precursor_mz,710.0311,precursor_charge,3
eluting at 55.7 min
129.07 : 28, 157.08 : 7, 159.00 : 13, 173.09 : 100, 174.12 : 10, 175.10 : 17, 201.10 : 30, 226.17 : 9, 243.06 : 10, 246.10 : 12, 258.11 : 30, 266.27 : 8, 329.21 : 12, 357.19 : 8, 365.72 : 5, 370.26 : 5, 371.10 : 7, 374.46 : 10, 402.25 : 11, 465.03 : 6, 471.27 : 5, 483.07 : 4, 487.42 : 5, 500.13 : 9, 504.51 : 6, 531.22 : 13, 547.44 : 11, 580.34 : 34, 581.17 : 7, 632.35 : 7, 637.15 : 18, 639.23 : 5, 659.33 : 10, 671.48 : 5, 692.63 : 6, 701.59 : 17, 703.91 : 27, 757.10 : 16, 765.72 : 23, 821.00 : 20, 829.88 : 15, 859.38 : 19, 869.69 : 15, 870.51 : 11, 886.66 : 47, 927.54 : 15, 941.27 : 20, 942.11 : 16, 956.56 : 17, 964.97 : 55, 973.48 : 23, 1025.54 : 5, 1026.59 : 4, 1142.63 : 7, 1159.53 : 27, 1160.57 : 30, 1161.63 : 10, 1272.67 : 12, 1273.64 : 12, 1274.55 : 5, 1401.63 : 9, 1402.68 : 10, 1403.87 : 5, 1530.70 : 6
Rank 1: SIGVNQQEIWNEAKENIR
Match confidence: high, 99%
PTMs: none
Monoisotopic mass: 2127.0709 Da
Error: +0.3 ppm
Matched intensity: 60%
Bond coverage: 15 of 17
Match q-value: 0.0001
Observed mass: 2127.071 Da
Interpreted peaks: y1-H2O = 157.08 | imm W = 159.00 | a2 = 173.09 | y1 = 175.10 | b2 = 201.10 | b3 = 258.11 | y4^2+ = 266.27 | a4 = 329.21 | b4 = 357.19 | y6^2+ = 365.72 | y3 = 402.25 | b5 = 471.27 | y8^2+ = 487.42 | y4 = 531.22 | y9^2+ = 580.34 | y10^2+ = 637.15 | y5 = 659.33 | y11^2+ = 701.59 | y12^2+ = 765.72 | y13^2+ = 829.88 | y7 = 859.38 | y14^2+ = 886.66 | y16^2+ = 964.97 | y8 = 973.48 | y9 = 1159.53 | y10 = 1272.67 | y10 isotope = 1273.64 | y11 = 1401.63

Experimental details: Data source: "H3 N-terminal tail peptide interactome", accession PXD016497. Sample origin: Xenopus laevis. Sample details: material: egg extract; extract: biotinylated H3.3 N-terminal tail peptide pull-down, streptavidin beads. Protease: trypsin. Note that the data were acquired on Orbitrap Fusion with HCD fragmentation. Fragment m/z values are accurate only to about 0.5.